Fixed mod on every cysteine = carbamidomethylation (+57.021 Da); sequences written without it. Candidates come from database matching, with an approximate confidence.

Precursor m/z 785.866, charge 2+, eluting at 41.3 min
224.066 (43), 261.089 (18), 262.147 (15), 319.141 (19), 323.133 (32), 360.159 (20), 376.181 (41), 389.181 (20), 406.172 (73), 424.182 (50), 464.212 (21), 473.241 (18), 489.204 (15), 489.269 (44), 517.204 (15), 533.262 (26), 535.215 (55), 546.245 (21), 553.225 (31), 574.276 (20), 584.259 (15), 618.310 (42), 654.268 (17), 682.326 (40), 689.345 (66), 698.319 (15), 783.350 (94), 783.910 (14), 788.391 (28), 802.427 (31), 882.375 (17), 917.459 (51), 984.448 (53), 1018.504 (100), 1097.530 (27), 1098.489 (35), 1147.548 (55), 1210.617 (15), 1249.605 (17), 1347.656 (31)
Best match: no reliable match

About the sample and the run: organism=Arabidopsis thaliana. Sample conditions: extract: IgG bead affinity purification, in-gel tryptic digest. Protein digestion was performed with trypsin. Instrument used: maXis.